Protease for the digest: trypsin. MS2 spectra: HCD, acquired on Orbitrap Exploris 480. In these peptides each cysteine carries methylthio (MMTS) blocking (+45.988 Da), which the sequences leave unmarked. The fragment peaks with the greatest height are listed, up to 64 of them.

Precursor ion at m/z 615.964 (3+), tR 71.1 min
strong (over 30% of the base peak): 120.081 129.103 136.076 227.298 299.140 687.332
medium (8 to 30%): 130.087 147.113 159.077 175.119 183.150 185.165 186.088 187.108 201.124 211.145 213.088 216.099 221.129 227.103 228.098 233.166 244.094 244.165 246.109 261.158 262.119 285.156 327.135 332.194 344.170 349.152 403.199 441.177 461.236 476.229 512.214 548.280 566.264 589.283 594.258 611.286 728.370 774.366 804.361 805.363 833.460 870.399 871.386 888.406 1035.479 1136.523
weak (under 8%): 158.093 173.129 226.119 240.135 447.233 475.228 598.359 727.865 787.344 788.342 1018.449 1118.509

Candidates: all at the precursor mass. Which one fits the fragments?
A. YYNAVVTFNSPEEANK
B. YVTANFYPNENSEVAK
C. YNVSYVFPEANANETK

Best fit: A
Matched b and y ions by option: 14 for A, 1 for B and 1 for C.

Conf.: high
Labelled peaks: 147.11 -> y1+; 261.16 -> y2+; 332.19 -> y3+; 461.24 -> y4+; 687.33 -> y6+; 344.17 -> y6++; 774.37 -> y7+; 888.41 -> y8+; 1035.48 -> y9+; 1136.52 -> y10+; 327.14 -> b2+; 441.18 -> b3+; 512.21 -> b4+; 611.29 -> b5+; 129.10 -> y1-H2O+; 130.09 -> y1-NH3+; 870.40 -> y8-H2O+; 871.39 -> y8-NH3+; 1018.45 -> y9-NH3+; 1118.51 -> y10-H2O+; 594.26 -> b5-NH3+; 299.14 -> a2+; 158.09 -> int(NA-CO); 173.13 -> int(VT-CO); 186.09 -> int(NA); 201.12 -> int(VT); 227.10 -> int(PE); 262.12 -> int(FN); 285.16 -> int(NAV); 349.15 -> int(YNA); 120.08 -> immonium F; 136.08 -> immonium Y